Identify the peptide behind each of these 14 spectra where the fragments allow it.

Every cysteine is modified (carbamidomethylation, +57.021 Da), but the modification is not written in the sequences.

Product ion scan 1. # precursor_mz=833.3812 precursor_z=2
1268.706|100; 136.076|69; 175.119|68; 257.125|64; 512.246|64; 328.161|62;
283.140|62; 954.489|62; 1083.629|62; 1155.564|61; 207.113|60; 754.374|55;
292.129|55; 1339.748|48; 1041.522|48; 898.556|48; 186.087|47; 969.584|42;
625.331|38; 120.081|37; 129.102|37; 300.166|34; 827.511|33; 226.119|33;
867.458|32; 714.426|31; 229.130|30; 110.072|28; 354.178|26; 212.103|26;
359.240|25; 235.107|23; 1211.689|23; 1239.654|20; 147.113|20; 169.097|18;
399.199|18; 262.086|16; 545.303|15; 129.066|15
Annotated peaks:
| m/z | ion |
|---|---|
| 175.119 | y1 +R |
| 512.246 | y4 +SSY |
| 625.331 | y5 +I |
| 754.374 | y6 +E |
| 867.458 | y7 +I |
| 954.489 | y8 +S |
| 1041.522 | y9 +S |
| 1155.564 | y10 +N |
| 235.107 | b2 +SF |
| 292.129 | b3 +G |
| 207.113 | a2 |
| 129.066 | int. GA |
| 262.086 | int. M[Oxidation]N |
| 120.081 | imm(F) |
| 136.076 | imm(Y) |
Possible peptides:
1) SFGAM[Oxidation]NSSIEISSYR isolated at M+1	high
Residues the ladder does not order: S1-F2, A4-M5, S12-Y14

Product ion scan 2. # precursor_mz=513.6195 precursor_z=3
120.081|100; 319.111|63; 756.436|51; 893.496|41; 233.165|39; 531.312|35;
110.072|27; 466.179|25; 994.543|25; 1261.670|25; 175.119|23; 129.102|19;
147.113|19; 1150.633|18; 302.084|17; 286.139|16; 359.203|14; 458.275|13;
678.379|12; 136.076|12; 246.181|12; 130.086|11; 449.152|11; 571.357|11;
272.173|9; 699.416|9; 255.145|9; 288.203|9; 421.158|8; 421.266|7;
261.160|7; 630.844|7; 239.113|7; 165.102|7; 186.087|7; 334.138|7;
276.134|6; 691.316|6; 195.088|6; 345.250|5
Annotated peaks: no ion series assigned
Possible peptides: no confident match

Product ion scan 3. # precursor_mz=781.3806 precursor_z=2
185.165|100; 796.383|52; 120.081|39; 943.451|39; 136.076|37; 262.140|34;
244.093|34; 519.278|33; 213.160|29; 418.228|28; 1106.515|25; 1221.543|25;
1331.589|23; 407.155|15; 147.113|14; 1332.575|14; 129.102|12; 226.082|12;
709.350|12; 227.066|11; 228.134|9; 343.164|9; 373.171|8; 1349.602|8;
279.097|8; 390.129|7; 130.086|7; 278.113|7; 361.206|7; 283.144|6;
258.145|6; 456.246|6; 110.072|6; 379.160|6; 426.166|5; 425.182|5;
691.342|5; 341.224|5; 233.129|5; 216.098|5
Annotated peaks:
| m/z | ion |
|---|---|
| 147.113 | y1 +K |
| 262.140 | y2 +D |
| 361.206 | y3 +V |
| 418.228 | y4 +G |
| 519.278 | y5 +T |
| 709.350 | y6 +W[Trp->Kynurenin] |
| 796.383 | y7 +S |
| 943.451 | y8 +F |
| 1106.515 | y9 +Y |
| 1221.543 | y10 +D |
| 1349.602 | y11 +Q |
| 213.160 | b2 +LV |
| 456.246 | b4 +QD |
| 129.102 | y1-H2O |
| 130.086 | y1-NH3 |
| 691.342 | y6-H2O |
| 1331.589 | y11-H2O |
| 1332.575 | y11-NH3 |
| 185.165 | a2 |
| 216.098 | int. QD-CO |
| 228.134 | int. VQ |
| 244.093 | int. QD |
| 258.145 | int. TGV |
| 278.113 | int. SW[Trp->Kynurenin] |
| 279.097 | int. DY |
| 343.164 | int. VQD |
| 373.171 | int. TGVD |
| 379.160 | int. SW[Trp->Kynurenin]T |
| 407.155 | int. QDY |
| 425.182 | int. FSW[Trp->Kynurenin] |
| 426.166 | int. DYF |
| 120.081 | imm(F) |
| 136.076 | imm(Y) |
Possible peptides:
1) LVQDYFSW[Trp->Kynurenin]TGVDK	fairly high
Residues the ladder does not order: L1-V2

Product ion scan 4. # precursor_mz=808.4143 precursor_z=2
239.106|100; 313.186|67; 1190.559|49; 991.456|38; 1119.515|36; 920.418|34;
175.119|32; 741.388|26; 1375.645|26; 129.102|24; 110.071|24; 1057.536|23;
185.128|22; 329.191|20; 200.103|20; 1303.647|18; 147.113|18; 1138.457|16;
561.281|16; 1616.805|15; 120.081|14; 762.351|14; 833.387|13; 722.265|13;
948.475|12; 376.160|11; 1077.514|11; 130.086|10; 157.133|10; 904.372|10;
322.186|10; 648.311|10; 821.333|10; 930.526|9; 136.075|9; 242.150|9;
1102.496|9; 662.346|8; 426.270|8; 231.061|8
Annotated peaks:
| m/z | ion |
|---|---|
| 175.119 | y1 +R |
| 561.281 | y4 +PAW[Dioxidation] |
| 648.311 | y5 +S |
| 762.351 | y6 +N |
| 833.387 | y7 +A |
| 920.418 | y8 +S |
| 991.456 | y9 +A |
| 1119.515 | y10 +Q |
| 1190.559 | y11 +A |
| 1303.647 | y12 +L |
| 185.128 | b2 +LA |
| 313.186 | b3 +Q |
| 426.270 | b4 +L |
| 376.160 | y2-NH3 |
| 1102.496 | y10-NH3 |
| 157.133 | a2 |
| 200.103 | int. AQ |
| 242.150 | int. QL |
Possible peptides:
1) LAQLAQASANSPAW[Dioxidation]R	fairly high
Residues the ladder does not order: L1-A2, P12-W14

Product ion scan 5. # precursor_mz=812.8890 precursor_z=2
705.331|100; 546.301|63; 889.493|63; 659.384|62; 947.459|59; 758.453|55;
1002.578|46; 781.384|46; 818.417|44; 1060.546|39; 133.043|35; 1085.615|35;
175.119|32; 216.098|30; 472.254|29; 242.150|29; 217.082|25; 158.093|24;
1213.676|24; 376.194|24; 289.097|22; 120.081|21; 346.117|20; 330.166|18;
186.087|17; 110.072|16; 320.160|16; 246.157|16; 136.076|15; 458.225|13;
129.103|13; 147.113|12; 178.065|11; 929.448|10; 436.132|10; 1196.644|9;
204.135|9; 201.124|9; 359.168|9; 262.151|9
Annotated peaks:
| m/z | ion |
|---|---|
| 175.119 | y1 +R |
| 262.151 | y2 +S |
| 376.194 | y3 +N |
| 546.301 | y5 +GI |
| 659.384 | y6 +L |
| 758.453 | y7 +V |
| 889.493 | y8 +M |
| 1002.578 | y9 +L |
| 186.087 | b2 +NA |
| 346.117 | b3 +C |
| 359.168 | y3-NH3 |
| 472.254 | y4-NH3 |
| 1085.615 | y10-CH4SO |
| 158.093 | a2 |
| 133.043 | imm(C(cam)) |
Possible peptides:
1) NACQ[Deamidated]M[Oxidation]LMVLGINSR isolated at M+1	fairly high
Residues the ladder does not order: N1-A2, Q4-M5, G10-I11

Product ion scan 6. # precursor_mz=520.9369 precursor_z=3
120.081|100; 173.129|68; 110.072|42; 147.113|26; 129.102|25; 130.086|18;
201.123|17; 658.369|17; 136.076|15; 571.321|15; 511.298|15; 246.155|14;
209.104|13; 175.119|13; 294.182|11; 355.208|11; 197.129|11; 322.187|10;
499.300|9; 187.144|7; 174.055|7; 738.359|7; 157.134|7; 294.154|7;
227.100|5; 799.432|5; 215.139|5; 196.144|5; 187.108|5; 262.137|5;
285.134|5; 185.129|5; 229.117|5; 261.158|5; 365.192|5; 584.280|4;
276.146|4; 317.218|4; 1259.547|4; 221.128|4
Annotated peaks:
| m/z | ion |
|---|---|
| 147.113 | y1 +K |
| 355.208 | y3 +HA |
| 511.298 | y5 +GV |
| 658.369 | y6 +F |
| 185.129 | b2 +LA |
| 322.187 | b3 +H |
| 584.280 | b5 +FD |
| 129.102 | y1-H2O |
| 130.086 | y1-NH3 |
| 201.123 | y2-NH3 |
| 738.359 | b7-H2O |
| 157.134 | a2 |
| 209.104 | int. AH |
| 285.134 | int. HF |
| 294.154 | int. GVH |
| 365.192 | int. GVHA |
| 110.072 | imm(H) |
| 120.081 | imm(F) |
Possible peptides:
1) LAHFDATFFGVHAK	high
Residues the ladder does not order: L1-A2, F4-D5, A6-F8, G10-V11, H12-A13

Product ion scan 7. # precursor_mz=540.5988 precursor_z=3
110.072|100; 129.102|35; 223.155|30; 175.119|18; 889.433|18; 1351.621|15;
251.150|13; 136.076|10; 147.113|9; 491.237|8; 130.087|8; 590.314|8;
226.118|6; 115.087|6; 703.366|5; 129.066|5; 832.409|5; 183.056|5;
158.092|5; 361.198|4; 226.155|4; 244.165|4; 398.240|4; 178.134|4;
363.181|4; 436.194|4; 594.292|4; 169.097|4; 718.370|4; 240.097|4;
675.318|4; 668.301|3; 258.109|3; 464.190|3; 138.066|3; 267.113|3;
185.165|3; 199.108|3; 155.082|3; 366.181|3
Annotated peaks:
| m/z | ion |
|---|---|
| 175.119 | y1 +R |
| 363.181 | y3 +GM |
| 491.237 | y4 +Q |
| 590.314 | y5 +V |
| 718.370 | y6 +Q |
| 832.409 | y7 +N |
| 889.433 | y8 +G |
| 251.150 | b2 +HI |
| 594.292 | b6 |
| 366.181 | b7^2 +H |
| 158.092 | y1-NH3 |
| 1351.621 | y13-H2O |
| 361.198 | b3-H2O |
| 223.155 | a2 |
| 110.072 | imm(H) |
Possible peptides:
1) HIQGTGHGNQVQGMR	high
Residues the ladder does not order: H1-I2, Q3-G6, G13-M14

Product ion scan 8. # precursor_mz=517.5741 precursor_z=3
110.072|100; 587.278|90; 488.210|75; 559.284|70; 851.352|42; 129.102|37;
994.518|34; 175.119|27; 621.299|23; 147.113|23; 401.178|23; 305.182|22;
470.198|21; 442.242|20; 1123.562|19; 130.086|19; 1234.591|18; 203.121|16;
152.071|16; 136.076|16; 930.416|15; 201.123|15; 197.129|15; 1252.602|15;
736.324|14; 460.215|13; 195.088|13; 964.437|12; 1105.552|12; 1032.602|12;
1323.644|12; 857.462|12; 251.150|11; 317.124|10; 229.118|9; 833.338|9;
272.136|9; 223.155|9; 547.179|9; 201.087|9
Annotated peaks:
| m/z | ion |
|---|---|
| 147.113 | y1 +K |
| 305.182 | y3 +GT |
| 621.299 | y5 +YH[Oxidation] |
| 736.324 | y6 +D |
| 851.352 | y7 +D |
| 964.437 | y8 +I |
| 272.136 | b2 +RD |
| 401.178 | b3 +E |
| 488.210 | b4 +S |
| 587.278 | b5 +V |
| 930.416 | b8 +IDD |
| 129.102 | y1-H2O |
| 130.086 | y1-NH3 |
| 833.338 | y7-H2O |
| 470.198 | b4-H2O |
| 460.215 | a4 |
| 559.284 | a5 |
| 201.123 | int. ID-CO |
| 229.118 | int. ID |
| 317.124 | int. YH[Oxidation] |
| 547.179 | int. DDYH[Oxidation] |
| 110.072 | imm(H) |
| 136.076 | imm(Y) |
Possible peptides:
1) RDESVIDDYH[Oxidation]GTK	low

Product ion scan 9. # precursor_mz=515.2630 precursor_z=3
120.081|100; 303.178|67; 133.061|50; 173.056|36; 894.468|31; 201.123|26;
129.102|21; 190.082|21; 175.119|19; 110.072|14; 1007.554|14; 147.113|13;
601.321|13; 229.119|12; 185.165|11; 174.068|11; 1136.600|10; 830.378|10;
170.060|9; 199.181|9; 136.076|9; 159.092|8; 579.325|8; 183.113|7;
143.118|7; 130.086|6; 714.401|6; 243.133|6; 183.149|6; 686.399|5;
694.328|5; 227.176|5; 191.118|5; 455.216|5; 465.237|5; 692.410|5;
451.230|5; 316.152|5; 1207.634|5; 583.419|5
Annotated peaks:
| m/z | ion |
|---|---|
| 133.061 | y1 +N |
| 190.082 | y2 +G |
| 579.325 | b5 |
| 692.410 | b6 +L |
| 894.468 | b8 +SD |
| 1007.554 | b9 +L |
| 1136.600 | b10 +E |
| 1207.634 | b11 +A |
| 173.056 | y2-NH3 |
| 183.113 | int. LS-H2O |
| 199.181 | int. LL-CO |
| 201.123 | int. LS |
| 227.176 | int. LL |
| 229.119 | int. DL |
| 243.133 | int. LE |
| 316.152 | int. LSD |
| 451.230 | int. HEAL |
| 110.072 | imm(H) |
| 120.081 | imm(F) |
Possible peptides:
1) KHEALLSDLEAFGN	high
Residues the ladder does not order: K1-L5, S7-D8

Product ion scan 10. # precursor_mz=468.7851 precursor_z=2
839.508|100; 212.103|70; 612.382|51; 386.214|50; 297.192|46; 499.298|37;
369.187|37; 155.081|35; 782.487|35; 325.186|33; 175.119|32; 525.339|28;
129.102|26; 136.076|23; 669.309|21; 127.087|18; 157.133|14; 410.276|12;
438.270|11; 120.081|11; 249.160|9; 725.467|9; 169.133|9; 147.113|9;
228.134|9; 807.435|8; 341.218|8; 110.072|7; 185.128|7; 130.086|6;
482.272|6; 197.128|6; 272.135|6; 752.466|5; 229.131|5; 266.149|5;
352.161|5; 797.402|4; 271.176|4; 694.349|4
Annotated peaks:
| m/z | ion |
|---|---|
| 175.119 | y1 +R |
| 386.214 | y3 +PN |
| 499.298 | y4 +L |
| 612.382 | y5 +L |
| 725.467 | y6 +L |
| 782.487 | y7 +G |
| 839.508 | y8 +G |
| 155.081 | b2 +PG |
| 212.103 | b3 +G |
| 325.186 | b4 +L |
| 438.270 | b5 +L |
| 272.135 | y2-NH3 |
| 369.187 | y3-NH3 |
| 482.272 | y4-NH3 |
| 127.087 | a2 |
| 297.192 | a4 |
| 410.276 | a5 |
| 228.134 | int. GGL |
| 341.218 | int. GGLL |
Possible peptides:
1) PGGLLLPNR	high
Residues the ladder does not order: P7-N8

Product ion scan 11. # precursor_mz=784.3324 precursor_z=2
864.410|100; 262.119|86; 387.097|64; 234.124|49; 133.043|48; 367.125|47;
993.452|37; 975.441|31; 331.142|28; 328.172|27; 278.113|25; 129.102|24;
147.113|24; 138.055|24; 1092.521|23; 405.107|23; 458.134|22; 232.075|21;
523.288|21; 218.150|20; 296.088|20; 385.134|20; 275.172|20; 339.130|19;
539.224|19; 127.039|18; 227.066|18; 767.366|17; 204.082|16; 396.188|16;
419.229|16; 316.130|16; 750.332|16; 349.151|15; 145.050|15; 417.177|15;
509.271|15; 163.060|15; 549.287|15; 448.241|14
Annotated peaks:
| m/z | ion |
|---|---|
| 147.113 | y1 +K |
| 218.150 | y2 +A |
| 448.241 | y4 +TE |
| 549.287 | y5 +T |
| 864.410 | y7 +PW[Dioxidation] |
| 993.452 | y8 +E |
| 1092.521 | y9 +V |
| 405.107 | b3 +EDC |
| 129.102 | y1-H2O |
| 750.332 | y6-NH3 |
| 975.441 | y8-H2O |
| 227.066 | b2-H2O |
| 387.097 | b3-H2O |
| 458.134 | b4-H2O |
| 331.142 | int. CAV |
| 417.177 | int. PW[Dioxidation]T |
| 133.043 | imm(C(cam)) |
Possible peptides:
1) EDCAVEPW[Dioxidation]TTEAK	fairly high
Residues the ladder does not order: E1-C3, P7-W8, T10-E11

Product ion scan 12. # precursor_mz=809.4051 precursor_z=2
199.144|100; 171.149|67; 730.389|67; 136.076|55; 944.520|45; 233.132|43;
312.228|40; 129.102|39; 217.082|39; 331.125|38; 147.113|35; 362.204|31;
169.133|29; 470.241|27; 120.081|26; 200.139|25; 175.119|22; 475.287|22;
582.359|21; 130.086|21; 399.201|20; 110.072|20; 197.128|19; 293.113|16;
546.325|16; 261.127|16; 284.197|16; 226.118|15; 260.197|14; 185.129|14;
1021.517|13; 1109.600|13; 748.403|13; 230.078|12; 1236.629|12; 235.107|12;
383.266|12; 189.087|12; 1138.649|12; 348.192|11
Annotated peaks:
| m/z | ion |
|---|---|
| 147.113 | y1 +K |
| 260.197 | y2 +L |
| 217.082 | b2 +TD |
| 331.125 | b3 +N |
| 129.102 | y1-H2O |
| 130.086 | y1-NH3 |
| 1109.600 | y9-CH4SO |
| 189.087 | a2 |
| 120.081 | imm(F) |
| 136.076 | imm(Y) |
Possible peptides:
1) TDNIQNYM[Oxidation]FTLLK isolated at M+1	low

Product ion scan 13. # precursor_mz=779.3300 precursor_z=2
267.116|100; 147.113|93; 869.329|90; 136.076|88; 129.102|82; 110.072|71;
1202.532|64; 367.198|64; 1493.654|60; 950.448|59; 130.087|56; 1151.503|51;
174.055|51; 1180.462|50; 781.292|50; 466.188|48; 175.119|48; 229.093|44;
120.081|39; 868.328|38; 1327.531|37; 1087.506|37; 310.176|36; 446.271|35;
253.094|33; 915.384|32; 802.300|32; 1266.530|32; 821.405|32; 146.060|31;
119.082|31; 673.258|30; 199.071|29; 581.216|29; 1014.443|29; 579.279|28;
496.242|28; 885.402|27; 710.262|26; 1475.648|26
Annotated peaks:
| m/z | ion |
|---|---|
| 147.113 | y1 +K |
| 310.176 | y2 +Y |
| 367.198 | y3 +G |
| 496.242 | y4 +E |
| 885.402 | y7 +ELM[Oxidation] |
| 1014.443 | y8 +E |
| 1151.503 | y9 +H |
| 1266.530 | y10 +D |
| 673.258 | b5 |
| 802.300 | b6 +E |
| 915.384 | b7 +L |
| 129.102 | y1-H2O |
| 130.087 | y1-NH3 |
| 579.279 | y5-CH4SO |
| 821.405 | y7-CH4SO |
| 950.448 | y8-CH4SO |
| 1087.506 | y9-CH4SO |
| 1202.532 | y10-CH4SO |
| 110.072 | imm(H) |
| 136.076 | imm(Y) |
Possible peptides:
1) TW[Trp->Kynurenin]DHEELM[Oxidation]EGYK	fairly high
Residues the ladder does not order: T1-W2

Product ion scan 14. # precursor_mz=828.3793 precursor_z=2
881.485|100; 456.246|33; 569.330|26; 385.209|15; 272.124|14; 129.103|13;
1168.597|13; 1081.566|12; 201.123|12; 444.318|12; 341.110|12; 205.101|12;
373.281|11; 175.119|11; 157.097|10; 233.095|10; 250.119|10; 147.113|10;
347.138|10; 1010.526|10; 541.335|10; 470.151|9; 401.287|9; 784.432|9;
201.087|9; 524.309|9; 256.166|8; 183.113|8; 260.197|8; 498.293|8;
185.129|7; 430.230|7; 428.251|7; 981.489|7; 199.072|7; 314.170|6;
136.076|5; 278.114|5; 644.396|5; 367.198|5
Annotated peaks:
| m/z | ion |
|---|---|
| 175.119 | y1 +R |
| 401.287 | y3 +II |
| 784.432 | y7 |
| 881.485 | y8 +P |
| 1010.526 | y9 +E |
| 1081.566 | y10 +A |
| 1168.597 | y11 +S |
| 341.110 | b3-H2O |
| 470.151 | b4-H2O |
| 456.246 | int. NDII |
Possible peptides:
1) EN[Deamidated]NESAEPGPNDIIR	low
2) ENN[Deamidated]ESAEPGPNDIIR	low
The doubt is over which residue is modified.

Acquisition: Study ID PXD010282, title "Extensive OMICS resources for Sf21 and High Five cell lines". The study's record names Spodoptera frugiperda and Trichoplusia ni. Proteins were subjected to digestion with trypsin. These are deconvoluted peaks, so an ion of higher charge, the precursor included, can appear at its 1+ m/z.